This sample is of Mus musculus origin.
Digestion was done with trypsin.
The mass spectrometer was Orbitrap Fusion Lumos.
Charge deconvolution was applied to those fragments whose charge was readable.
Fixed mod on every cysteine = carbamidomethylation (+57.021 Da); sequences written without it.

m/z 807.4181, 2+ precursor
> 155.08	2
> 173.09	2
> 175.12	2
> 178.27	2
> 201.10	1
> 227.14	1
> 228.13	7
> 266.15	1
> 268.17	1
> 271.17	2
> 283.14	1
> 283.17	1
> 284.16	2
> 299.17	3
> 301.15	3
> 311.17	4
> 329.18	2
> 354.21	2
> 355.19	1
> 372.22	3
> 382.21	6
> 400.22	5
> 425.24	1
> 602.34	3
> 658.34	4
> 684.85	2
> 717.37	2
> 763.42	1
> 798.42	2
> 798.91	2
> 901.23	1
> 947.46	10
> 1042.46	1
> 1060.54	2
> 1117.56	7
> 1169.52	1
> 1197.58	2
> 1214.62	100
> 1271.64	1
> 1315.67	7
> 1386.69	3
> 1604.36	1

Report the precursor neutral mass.
First m/z − 1.00728, then × 2: 1612.822 Da.

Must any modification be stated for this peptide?
No modifications to list.

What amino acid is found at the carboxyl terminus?
R, that is, arginine.

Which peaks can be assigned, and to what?
  175.12 y1 +R
  602.34 y4 +QLW
  717.37 y5 +D
  947.46 y7 +TE
  1060.54 y8 +L
  1117.56 y9 +G
  1214.62 y10 +P
  1315.67 y11 +T
  658.34 y11^2+
  1386.69 y12 +A
  228.13 b3 +AGV
  299.17 b4 +A
  400.22 b5 +T
  1197.58 y10-NH3
  684.85 y12-H2O^2+
  382.21 b5-H2O
  271.17 a4
  372.22 a5
  798.91 parent-NH3^2+
  155.08 int. PG
  173.09 int. AT
  268.17 int. PGL
  329.18 int. GVAT

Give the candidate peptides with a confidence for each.
AGVATPGLTEDQLWR - very high, 99%

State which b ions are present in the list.
b3, b4 and b5.

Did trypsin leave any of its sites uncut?
None.

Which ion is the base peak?
The peak at m/z 1214.62 belongs to y10, i.e. the last 10 residues (PGLTEDQLWR), charge 1+.